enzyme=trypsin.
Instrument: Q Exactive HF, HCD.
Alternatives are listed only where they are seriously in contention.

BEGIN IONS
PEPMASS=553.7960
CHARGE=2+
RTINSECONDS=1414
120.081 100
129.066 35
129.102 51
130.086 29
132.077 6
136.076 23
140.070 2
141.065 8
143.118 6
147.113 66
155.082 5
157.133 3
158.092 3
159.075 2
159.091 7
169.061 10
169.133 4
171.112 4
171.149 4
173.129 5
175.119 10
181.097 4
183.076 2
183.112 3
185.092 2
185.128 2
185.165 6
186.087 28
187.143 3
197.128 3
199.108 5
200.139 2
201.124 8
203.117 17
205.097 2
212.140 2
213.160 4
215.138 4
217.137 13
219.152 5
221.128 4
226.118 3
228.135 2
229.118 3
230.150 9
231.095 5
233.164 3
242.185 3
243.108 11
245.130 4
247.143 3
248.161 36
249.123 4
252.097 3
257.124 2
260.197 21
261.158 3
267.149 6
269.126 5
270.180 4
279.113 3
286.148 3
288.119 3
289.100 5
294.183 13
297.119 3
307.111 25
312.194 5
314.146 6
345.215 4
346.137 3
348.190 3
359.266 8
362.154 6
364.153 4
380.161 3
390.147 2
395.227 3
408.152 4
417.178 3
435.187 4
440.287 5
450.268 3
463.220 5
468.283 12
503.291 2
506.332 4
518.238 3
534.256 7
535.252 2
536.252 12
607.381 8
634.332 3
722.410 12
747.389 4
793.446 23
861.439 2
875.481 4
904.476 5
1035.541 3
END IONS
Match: AGGQADTFVIK
Probability: 0.99
Close rivals: nothing close
Modified residues: none; Share of listed intensity explained: 53%; Cleavages seen: 10 of 10; Precursor neutral mass: 1105.577 Da; Stretches of unproven order: none
Ions assigned:
* 120.081 = immonium F
* 147.113 = y(1)
* 129.102 = y(1)-H2O
* 129.066 = b(2)
* 130.086 = y(1)-NH3
* 186.087 = b(3)
* 793.446 = y(7)
* 260.197 = y(2)
* 722.410 = y(6)
* 243.108 = internal-GGQ
* 607.381 = y(5)
* 359.266 = y(3)
* 314.146 = b(4)
* 185.165 = internal-VI-CO
* 904.476 = y(8)-NH3
* 463.220 = internal-DTFV
* 506.332 = y(4)
* 213.160 = internal-VI
* 221.128 = internal-TF-CO
* 364.153 = internal-DTF
* 435.187 = internal-ADTF
* 249.123 = internal-TF
* 348.190 = internal-TFV
* 288.119 = internal-ADT
* 242.185 = y(2)-H2O
* 1035.541 = y(10)
* 158.092 = a(3)
* 297.119 = b(4)-NH3
* 247.143 = internal-FV
* 257.124 = internal-GQA